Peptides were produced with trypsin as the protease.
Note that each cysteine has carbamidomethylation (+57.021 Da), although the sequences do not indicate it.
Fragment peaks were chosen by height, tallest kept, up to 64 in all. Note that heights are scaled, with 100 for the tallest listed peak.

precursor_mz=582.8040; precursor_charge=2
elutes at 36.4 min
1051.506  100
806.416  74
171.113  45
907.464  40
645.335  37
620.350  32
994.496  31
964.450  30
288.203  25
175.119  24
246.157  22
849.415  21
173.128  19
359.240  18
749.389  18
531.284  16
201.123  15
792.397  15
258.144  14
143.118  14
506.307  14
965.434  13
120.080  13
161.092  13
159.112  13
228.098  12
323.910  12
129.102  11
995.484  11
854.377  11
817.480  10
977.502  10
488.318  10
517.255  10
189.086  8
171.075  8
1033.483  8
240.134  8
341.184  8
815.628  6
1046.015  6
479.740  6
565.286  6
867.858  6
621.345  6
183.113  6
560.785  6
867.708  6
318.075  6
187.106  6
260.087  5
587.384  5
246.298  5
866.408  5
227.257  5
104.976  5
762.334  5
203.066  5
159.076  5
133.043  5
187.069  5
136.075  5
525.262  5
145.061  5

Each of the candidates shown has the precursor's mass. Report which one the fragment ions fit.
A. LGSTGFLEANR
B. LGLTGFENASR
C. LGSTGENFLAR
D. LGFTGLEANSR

Choice C (LGSTGENFLAR). Count the b and y ions that match: 8 for A, 4 for B, 12 for C and 4 for D.

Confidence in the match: 99%
What each peak is: imm. F 120.080, a2 143.118, int(GS) 145.061, int(TG) 159.076, int(ST-CO) 161.092, int(ST-H2O) 171.075, b2 171.113, y1 175.119, int(GE) 187.069, int(ST) 189.086, b3-H2O 240.134, y2 246.157, b3 258.144, b4-H2O 341.184, y3 359.240, y4 506.307, y10-H2O 2+ 517.255, y5 620.350, y6 749.389, y7 806.416, y8 907.464, y9 994.496, y10 1051.506